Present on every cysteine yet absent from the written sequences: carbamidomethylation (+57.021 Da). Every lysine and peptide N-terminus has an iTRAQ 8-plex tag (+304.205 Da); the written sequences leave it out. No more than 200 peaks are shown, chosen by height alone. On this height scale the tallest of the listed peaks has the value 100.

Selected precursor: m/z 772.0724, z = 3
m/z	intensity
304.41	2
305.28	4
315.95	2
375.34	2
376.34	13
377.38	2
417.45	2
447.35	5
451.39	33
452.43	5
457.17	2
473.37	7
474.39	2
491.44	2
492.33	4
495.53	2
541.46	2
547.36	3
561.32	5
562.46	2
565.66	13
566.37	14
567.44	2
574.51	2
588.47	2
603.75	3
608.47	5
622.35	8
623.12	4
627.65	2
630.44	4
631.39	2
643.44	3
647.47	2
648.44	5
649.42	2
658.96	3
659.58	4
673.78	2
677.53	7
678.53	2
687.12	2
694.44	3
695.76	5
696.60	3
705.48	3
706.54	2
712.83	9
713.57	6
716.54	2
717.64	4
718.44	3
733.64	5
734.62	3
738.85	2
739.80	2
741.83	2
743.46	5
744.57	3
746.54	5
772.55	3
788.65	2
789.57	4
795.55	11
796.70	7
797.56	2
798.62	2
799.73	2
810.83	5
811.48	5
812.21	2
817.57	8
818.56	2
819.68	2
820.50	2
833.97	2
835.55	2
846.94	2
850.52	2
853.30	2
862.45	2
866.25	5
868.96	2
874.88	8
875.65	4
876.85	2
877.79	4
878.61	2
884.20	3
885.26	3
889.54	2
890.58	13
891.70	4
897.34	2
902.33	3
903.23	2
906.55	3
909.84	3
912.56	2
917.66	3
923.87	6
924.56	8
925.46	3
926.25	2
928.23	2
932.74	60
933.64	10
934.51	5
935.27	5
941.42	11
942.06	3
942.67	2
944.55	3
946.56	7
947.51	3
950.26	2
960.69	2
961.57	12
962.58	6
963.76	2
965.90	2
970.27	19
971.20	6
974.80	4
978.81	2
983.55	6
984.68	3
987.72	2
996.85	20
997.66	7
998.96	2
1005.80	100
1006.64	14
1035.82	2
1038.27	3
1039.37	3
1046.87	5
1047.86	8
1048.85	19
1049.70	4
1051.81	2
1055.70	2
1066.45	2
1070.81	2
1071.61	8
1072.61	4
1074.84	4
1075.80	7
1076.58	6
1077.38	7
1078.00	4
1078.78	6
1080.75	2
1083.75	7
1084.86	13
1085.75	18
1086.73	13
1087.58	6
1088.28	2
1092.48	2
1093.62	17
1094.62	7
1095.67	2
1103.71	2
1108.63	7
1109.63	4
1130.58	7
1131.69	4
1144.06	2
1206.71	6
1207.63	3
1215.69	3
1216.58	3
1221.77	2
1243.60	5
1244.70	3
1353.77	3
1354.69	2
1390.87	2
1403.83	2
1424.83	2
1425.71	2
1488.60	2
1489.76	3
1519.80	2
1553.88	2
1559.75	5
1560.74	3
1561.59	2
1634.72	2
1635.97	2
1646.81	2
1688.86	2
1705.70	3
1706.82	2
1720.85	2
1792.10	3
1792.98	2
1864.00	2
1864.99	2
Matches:
* AANSLEAFIFETQDK, carrying a sodium ion in place of a proton (+21.982 Da) at an undetermined site: 90%
From protein: Hypoxia up-regulated protein 1 (Hyou1, Q63617) | Observed mass: 2313.195 Da
Labelled peaks: 451.39 (y1), 566.37 (y2), 694.44 (y3), 795.55 (y4), 946.56 (y5), 1093.62 (y6), 1206.71 (y7), 1353.77 (y8), 1424.83 (y9), 712.83 (y9++), 1553.88 (y10), 970.27 (y14++), 376.34 (b1), 447.35 (b2), 561.32 (b3), 648.44 (b4), 890.58 (b6), 961.57 (b7), 1108.63 (b8), 1221.77 (b9), 1519.80 (b11), 874.88 (b13++), 1864.00 (b14), 932.74 (b14++), 630.44 (b4-H2O), 743.46 (b5-H2O), 377.38 (b1 M+1), 452.43 (y1 M+1), 562.46 (b3 M+1), 567.44 (y2 M+1), 631.39 (b4-H2O M+1), 649.42 (b4 M+1), 796.70 (y4 M+1), 891.70 (b6 M+1), 947.51 (y5 M+1), 962.58 (b7 M+1), 1094.62 (y6 M+1), 1109.63 (b8 M+1), 1207.63 (y7 M+1), 1354.69 (y8 M+1), 1425.71 (y9 M+1), 1864.99 (b14 M+1)

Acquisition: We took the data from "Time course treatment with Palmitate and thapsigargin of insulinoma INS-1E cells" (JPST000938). Sample organism: Rattus rattus. Digestion protease: trypsin. Measured on LTQ Orbitrap Velos (CID). Expect fragment mass errors of up to 0.5 m/z.